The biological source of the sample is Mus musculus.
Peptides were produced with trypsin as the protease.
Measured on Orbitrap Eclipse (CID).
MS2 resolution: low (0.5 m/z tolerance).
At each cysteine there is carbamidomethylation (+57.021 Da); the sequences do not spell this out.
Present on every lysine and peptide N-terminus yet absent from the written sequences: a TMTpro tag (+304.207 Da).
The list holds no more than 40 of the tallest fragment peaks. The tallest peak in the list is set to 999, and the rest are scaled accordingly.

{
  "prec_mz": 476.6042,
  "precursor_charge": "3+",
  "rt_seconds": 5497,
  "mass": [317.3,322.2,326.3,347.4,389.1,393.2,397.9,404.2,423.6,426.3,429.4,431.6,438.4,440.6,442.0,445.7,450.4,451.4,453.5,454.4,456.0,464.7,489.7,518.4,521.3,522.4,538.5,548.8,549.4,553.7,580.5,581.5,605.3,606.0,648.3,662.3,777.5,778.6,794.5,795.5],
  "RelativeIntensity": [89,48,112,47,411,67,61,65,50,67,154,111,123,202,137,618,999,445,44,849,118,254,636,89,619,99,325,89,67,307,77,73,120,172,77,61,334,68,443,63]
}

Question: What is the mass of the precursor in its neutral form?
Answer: 1426.791 Da, i.e. (m/z − 1.00728) × 3.

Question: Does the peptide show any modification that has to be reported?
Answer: Negative.

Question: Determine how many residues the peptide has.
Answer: 11 residues long.

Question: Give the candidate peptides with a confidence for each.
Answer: FTPSGIAGAFR, 99%

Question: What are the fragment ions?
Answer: 322.2 y2, 393.2 y3, 450.4 y4, 521.3 y5, 438.4 y9²⁺, 794.5 b5, 397.9 b5²⁺, 454.4 b6²⁺, 489.7 b7²⁺, 518.4 b8²⁺, 429.4 y9-H2O²⁺, 553.7 b9²⁺ or b2, 522.4 y5 M+1, 795.5 b5 M+1

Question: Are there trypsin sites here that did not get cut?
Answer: No site was missed.